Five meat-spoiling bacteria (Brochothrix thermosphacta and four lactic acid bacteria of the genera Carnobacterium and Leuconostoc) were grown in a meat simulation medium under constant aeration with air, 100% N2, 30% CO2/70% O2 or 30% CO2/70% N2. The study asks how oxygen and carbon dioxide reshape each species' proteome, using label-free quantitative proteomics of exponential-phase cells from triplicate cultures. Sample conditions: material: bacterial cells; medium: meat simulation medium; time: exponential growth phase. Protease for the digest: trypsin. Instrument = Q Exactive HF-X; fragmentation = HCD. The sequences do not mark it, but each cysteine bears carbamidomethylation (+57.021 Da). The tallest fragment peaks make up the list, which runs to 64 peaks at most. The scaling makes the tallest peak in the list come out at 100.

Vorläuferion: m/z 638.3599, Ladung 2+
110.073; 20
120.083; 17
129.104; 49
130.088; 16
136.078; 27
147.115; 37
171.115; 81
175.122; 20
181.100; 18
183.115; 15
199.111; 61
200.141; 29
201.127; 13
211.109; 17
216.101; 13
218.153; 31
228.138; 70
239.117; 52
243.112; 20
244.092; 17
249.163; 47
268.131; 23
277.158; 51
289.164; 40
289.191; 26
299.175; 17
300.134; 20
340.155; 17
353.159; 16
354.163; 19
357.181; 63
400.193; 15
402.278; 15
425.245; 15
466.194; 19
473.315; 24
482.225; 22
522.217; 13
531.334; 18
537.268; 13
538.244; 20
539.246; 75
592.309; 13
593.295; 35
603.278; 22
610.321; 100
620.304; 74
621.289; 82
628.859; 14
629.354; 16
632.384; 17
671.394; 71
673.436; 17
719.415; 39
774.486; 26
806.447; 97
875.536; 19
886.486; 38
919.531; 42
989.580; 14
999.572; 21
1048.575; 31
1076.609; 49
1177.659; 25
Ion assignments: 175.122 is y1; 200.141 is a2; 211.109 is b2-NH3; 228.138 is b2; 340.155 is b3-NH3; 357.181 is b3; 531.334 is y5; 629.354 is prec-H2O²⁺; 632.384 is y6; 719.415 is y7; 806.447 is y8; 919.531 is y9; 1048.575 is y10
Interpretation: LNELSSTGVLSR 99%
Mods: none; Error: +17.4 ppm; Share of listed intensity explained: 23%; Bonds covered: 7 of 11; Organism: Brochothrix thermosphacta; Observed mass: 1274.705 Da; Order not fixed by the main ion series: L1-N2, G8-S11